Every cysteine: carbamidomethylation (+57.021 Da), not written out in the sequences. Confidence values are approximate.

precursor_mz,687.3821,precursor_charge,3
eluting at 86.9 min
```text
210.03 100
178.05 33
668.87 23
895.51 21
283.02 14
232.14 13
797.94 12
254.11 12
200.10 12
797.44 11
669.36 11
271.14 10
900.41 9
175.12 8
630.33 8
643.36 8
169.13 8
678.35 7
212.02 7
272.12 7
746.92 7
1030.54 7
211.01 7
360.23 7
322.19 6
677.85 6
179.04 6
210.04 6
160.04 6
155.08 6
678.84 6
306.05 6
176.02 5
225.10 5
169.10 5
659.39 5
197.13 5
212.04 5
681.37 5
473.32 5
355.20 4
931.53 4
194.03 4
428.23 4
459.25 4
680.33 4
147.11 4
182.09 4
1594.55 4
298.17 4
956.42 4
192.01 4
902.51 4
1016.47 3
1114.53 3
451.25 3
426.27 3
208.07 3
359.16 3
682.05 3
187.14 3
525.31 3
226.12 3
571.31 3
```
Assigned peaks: [(175.12, "y1"), (643.36, "y5"), (322.19, "y5++"), (668.87, "y12++"), (746.92, "y14++"), (797.44, "y15++"), (895.51, "y17++"), (200.10, "b2"), (271.14, "b3"), (182.09, "b2-H2O"), (254.11, "b3-NH3"), (902.51, "b10-H2O"), (681.37, "p-H2O+++"), (298.17, "int(PVT)"), (355.20, "int(PVTG)"), (797.94, "y15++ isotope")]
Candidates, best first:
1. QAAPVTGVPVAPTLDQRPSR, very likely, 90%
Formula: C89H150N28O28 | Calculated monoisotopic mass: 2059.1174 Da | Stretches of unproven order: Q1-A2, P4-V5, G7-V8, P9-D15, Q16-S19

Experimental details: The specimen is from Arabidopsis thaliana. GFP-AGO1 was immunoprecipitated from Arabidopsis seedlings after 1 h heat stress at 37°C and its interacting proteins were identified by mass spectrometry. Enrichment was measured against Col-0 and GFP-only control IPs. Sample details: material: seedlings, GFP immunoprecipitate. The peptides come from proteins digested with trypsin. Instrument = Q Exactive Plus.